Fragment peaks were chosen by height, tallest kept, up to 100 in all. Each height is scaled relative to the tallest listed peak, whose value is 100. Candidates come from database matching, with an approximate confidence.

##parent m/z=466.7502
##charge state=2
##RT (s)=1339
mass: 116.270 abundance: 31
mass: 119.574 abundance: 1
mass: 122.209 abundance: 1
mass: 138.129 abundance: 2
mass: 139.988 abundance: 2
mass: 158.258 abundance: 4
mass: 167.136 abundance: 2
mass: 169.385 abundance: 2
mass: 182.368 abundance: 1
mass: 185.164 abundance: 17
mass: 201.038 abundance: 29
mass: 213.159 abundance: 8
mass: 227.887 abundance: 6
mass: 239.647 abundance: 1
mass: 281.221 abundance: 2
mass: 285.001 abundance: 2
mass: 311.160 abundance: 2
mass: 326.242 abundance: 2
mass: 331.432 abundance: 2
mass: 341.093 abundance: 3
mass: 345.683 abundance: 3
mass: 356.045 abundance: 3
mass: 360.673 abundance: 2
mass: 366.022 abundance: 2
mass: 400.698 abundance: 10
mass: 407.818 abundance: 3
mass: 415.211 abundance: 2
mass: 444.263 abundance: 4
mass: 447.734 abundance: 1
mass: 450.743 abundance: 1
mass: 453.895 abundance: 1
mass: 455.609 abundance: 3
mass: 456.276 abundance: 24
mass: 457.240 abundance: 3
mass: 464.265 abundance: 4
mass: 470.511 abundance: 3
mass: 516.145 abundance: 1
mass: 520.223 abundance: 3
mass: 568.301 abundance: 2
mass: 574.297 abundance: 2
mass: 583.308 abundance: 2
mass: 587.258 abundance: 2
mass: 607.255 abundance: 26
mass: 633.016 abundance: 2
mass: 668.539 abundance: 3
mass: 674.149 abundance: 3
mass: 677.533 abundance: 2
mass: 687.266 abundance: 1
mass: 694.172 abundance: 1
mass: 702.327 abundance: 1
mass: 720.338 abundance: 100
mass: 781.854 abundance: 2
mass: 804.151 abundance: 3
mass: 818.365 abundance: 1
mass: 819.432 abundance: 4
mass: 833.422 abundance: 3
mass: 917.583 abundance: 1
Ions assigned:
520.223,y4
607.255,y5
720.338,y6
360.673,y6++
833.422,y7
213.159,b2
326.242,b3
702.327,y6-H2O
185.164,a2
Proposed peptide: VLISDEEK
Assignment confidence: highly likely
Elemental formula: C40H69N9O16
Calculated monoisotopic mass: 931.4862 Da
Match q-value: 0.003
Observed mass: 931.486 Da
Residues whose order the peaks leave open: D5-K8

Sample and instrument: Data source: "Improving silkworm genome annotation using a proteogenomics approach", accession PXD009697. Source species: Bombyx mori. Digest: trypsin. The data come from LTQ Orbitrap.